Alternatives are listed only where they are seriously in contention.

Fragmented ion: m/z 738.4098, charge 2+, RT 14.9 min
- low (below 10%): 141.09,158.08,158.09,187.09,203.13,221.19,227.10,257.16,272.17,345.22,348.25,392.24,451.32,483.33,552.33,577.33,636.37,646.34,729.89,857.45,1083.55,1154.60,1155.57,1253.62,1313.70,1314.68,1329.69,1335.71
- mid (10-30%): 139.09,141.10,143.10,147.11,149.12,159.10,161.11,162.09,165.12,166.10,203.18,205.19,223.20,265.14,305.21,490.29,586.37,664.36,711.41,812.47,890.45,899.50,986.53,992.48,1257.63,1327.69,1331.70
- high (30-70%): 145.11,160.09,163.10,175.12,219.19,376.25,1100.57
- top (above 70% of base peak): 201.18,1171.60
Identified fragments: {"158.09": "y1-NH3", "175.12": "y1", "257.16": "y2-NH3", "305.21": "whole tag", "345.22": "y3", "348.25": "a1", "376.25": "b1", "490.29": "b2", "577.33": "b3", "586.37": "y5", "646.34": "b4-H2O", "664.36": "b4", "729.89": "precursor-NH3++", "812.47": "y7", "890.45": "b6", "899.50": "y8", "986.53": "y9", "1083.55": "y10-NH3", "1100.57": "y10"}
Top candidate: (+304.21)-ANSSPELQAVR [0.99]
Theoretical neutral mass: 1474.8047 Da
Precursor error: +0.3 ppm
Cleavages seen: 7 of 10
Measured neutral mass: 1474.805 Da
Order not fixed by the main ion series: P5-E6, L7-Q8, A9-V10

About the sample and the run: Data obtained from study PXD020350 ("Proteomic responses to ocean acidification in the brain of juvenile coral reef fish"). The sample was sourced from Acanthochromis polyacanthus. Recorded for this sample: material: whole brain; time: juvenile, 5 weeks old; extract: protein, tryptic peptides, SCX fractionated; mixed channels: control and elevated CO2 (short-term, long-term, inter-generational) for sensitive and tolerant parental phenotypes. For digestion, trypsin was used. Note that the instrument was Q Exactive HF.